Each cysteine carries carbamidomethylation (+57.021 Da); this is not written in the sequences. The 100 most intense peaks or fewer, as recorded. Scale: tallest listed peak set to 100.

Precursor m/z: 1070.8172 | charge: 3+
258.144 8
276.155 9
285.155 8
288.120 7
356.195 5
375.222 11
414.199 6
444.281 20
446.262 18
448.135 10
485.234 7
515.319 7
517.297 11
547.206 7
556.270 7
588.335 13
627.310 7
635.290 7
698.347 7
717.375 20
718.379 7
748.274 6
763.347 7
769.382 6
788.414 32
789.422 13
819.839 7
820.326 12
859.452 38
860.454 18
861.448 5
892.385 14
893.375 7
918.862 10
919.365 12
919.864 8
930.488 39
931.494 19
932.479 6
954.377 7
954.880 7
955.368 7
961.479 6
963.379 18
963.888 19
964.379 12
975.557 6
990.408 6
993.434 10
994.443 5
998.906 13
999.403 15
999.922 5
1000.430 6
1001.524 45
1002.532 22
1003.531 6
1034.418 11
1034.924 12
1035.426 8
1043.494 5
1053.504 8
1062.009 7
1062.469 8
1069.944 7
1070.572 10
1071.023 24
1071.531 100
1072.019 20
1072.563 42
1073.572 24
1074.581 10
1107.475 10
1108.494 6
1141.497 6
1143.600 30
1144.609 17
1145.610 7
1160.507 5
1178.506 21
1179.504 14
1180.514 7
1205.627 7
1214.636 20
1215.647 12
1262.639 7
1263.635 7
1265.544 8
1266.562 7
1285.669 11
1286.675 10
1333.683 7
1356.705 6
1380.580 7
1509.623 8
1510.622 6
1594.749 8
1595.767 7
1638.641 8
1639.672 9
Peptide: WTSLM(ox)QETNASDEESEAAAAAAAAAEAAAVEK
Estimated confidence: 0.98
Could also be: n/a
Formula: C132H208N36O55S | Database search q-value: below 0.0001 | From protein: N-acetyltransferase domain-containing protein (Esi_0133_0004, D7FJC5) | Position in protein: 280-311 | Measured neutral mass: 3209.430 Da
Explained peaks: y2-H2O = 258.144 | y2 = 276.155 | internal AAAA = 285.155 | internal SEA = 288.120 | y3 = 375.222 | y4 = 446.262 | y5 = 517.297 | y6 = 588.335 | b5 = 635.290 | y7 = 717.375 | y7 13C = 718.379 | b6 = 763.347 | y8 = 788.414 | y8 13C = 789.422 | y9 = 859.452 | y9 13C = 860.454 | b7 = 892.385 | y10 = 930.488 | y10 13C = 931.494 | b8 = 993.434 | b8 13C = 994.443 | y11 = 1001.524 | y11 13C = 1002.532 | y11 13C2 = 1003.531 | y12 = 1072.563 | y12 13C = 1073.572 | y12 13C2 = 1074.581 | b9 = 1107.475 | y13 = 1143.600 | y13 13C = 1144.609 | y13 13C2 = 1145.610 | b10-H2O = 1160.507 | b10 = 1178.506 | b10 13C = 1179.504 | b10 13C2 = 1180.514 | y14 = 1214.636 | y14 13C = 1215.647 | b11 = 1265.544 | y15 = 1285.669 | y15 13C = 1286.675 | y16 = 1356.705 | b12 = 1380.580 | b13 = 1509.623 | b13 13C = 1510.622

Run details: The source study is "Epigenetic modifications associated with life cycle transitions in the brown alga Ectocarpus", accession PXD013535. Sample species: Ectocarpus siliculosus. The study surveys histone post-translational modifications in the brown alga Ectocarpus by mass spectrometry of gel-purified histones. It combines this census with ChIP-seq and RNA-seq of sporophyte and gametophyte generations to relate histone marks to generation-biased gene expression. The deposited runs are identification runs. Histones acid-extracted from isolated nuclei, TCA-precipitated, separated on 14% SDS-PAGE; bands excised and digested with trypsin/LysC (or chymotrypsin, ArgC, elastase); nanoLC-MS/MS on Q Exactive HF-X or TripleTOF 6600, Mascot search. Sample details: strain: Ec32; material: histones from isolated nuclei; extract: acid-extracted histones, SDS-PAGE gel band, protease digest. Protease used: trypsin. Instrument: Q Exactive HF-X (fragmentation by HCD).